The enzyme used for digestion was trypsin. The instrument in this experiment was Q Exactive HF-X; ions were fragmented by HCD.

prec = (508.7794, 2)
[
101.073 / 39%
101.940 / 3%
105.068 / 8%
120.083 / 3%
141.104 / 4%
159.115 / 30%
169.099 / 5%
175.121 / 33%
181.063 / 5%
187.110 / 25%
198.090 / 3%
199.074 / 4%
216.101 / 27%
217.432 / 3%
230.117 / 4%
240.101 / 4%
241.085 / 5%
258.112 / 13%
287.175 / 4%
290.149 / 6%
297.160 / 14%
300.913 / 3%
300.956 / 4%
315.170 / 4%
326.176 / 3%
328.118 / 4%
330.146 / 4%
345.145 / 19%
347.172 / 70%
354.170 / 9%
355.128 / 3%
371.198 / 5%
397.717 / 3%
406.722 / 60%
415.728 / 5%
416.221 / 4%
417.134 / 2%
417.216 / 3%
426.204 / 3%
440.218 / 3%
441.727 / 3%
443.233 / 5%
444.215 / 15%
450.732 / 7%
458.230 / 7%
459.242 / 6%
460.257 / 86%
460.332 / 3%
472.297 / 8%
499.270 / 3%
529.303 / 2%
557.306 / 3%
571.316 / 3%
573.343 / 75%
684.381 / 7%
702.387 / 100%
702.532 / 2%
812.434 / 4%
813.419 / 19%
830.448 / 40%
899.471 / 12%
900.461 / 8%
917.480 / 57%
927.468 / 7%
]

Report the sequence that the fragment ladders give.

Precursor neutral mass is 1015.544 Da (m/z 508.7794, charge state 2+).

y ions in order from the C-terminus, measured from water plus a proton (19.018):
y1 175.121: +156.103 = R
y2 290.149: +115.028 = D
y3 347.172: +57.023 = G
y4 460.257: +113.085 = L/I
y5 573.343: +113.086 = L/I
y6 702.387: +129.044 = E
y7 830.448: +128.061 = Q
y8 917.480: +87.032 = S
What remains between the final y ion and the whole peptide (MH+)? 99.07 = V

b ions: N-terminus first, starting mass one proton (1.007):
b2 187.110: +186.103 = a gap consistent with S + V
b3 315.170: +128.060 = Q
b4 444.215: +129.045 = E
b5 557.306: +113.091 = L/I

We match the spectrum to VSQEILGDR, calculated mass 1015.530 Da. Telling L from I takes more than these masses.

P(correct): 0.99
Fragment matches:
- imm(Q), 101.073
- a2+, 159.115
- b2-H2O+, 169.099
- y1+, 175.121
- b2+, 187.110
- internal SQ-H2O, 198.090
- internal SQ, 216.101
- internal QE-CO, 230.117
- internal QE-H2O, 240.101
- internal QE, 258.112
- y5++, 287.175
- y2+, 290.149
- b3-H2O+, 297.160
- b3+, 315.170
- y3-NH3+, 330.146
- internal SQE, 345.145
- y3+, 347.172
- internal QEI, 371.198
- y7-H2O++, 406.722
- y7++, 415.728
- a4+, 416.221
- b4-H2O+, 426.204
- y4-NH3+, 443.233
- b4+, 444.215
- y8-NH3++, 450.732
- internal SQEI, 458.230
- y8++, 459.242
- y4+, 460.257
- a5+, 529.303
- b5+, 557.306
- y5+, 573.343
- y6-H2O+, 684.381
- y6+, 702.387
- y7-H2O+, 812.434
- y7-NH3+, 813.419
- y7+, 830.448
- y8-H2O+, 899.471
- y8-NH3+, 900.461
- y8+, 917.480